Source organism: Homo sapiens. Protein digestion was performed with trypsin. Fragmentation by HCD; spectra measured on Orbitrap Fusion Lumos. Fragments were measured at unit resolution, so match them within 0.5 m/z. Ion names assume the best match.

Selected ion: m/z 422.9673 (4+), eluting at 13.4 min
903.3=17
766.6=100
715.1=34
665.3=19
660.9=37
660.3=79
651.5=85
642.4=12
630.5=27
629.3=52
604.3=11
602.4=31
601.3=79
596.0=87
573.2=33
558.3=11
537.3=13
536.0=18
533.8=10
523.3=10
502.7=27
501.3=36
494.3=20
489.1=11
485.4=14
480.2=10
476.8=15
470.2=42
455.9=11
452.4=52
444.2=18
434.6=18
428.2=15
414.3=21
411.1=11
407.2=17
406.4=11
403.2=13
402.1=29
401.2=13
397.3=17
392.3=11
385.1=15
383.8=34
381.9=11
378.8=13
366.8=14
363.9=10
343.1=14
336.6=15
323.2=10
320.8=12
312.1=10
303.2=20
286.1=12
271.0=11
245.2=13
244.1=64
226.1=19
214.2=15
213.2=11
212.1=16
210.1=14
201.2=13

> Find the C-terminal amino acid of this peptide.
That is arginine (R).

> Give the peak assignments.
303.2 [y2 +QR]; 402.1 [y3 +V]; 501.3 [y4 +V]; 629.3 [y5 +Q]; 383.8 [y6^2 +H]; 452.4 [y7^2 +H]; 502.7 [y8^2 +T]; 596.0 [y10^2 +GE]; 660.3 [y11^2 +E]; 343.1 [b7^2]; 766.6 [y13^2 or y6]

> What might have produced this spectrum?
GVNVEGETHHQVVQR
Est. probability: 99%

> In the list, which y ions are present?
y2, y3, y4, y5, y6, y7, y8, y10 and y11.

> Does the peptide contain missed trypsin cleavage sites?
None were missed.

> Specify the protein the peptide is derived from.
Na(+)/H(+) exchange regulatory cofactor NHE-RF2 (NHERF2, Q15599), residues 61 to 75.

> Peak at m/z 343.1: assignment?
m/z 343.1 is labelled b7^2, which refers to the first 7 residues (GVNVEGE), charge 2+.